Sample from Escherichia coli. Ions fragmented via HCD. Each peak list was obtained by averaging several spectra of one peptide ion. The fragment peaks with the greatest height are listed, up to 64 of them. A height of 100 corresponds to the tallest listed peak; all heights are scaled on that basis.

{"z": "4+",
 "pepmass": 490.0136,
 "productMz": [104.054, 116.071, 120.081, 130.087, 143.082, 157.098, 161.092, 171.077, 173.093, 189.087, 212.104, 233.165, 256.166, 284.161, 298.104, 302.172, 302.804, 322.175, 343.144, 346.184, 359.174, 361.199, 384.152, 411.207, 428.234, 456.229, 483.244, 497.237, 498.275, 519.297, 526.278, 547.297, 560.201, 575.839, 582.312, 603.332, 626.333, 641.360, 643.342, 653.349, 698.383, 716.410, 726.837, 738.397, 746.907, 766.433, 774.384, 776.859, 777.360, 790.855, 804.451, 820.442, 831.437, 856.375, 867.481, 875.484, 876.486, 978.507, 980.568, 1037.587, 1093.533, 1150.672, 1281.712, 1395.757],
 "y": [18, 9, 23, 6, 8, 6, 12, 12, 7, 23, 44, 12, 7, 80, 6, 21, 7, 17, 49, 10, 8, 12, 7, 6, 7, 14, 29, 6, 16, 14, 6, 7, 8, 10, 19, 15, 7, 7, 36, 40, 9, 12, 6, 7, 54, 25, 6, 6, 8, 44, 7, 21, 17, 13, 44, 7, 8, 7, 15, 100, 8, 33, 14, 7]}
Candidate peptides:
#1 STIFPNM(+15.99)IGLTIAVHNGR (prob. 0.80)
#2 STIFP(+15.99)NMIGLTIAVHNGR (prob. 0.15)
The fragments leave the site open.
Protein: Small ribosomal subunit protein uS19 (rpsS, P0A7U3)
Residues: 38-55
Fragment assignments (best match):
1037.587,y10+
284.161,b3-H2O+
867.481,y8+
212.104,internal PN
653.349,y6+
1150.672,y11+
483.244,y4+
766.433,y7+
189.087,b2+
120.081,imm. F
302.172,b3+
582.312,y5+
104.054,imm. M
980.568,y9+
519.297,y10++
161.092,a2+
171.077,b2-H2O+
346.184,y3+
575.839,y11++
359.174,internal FPN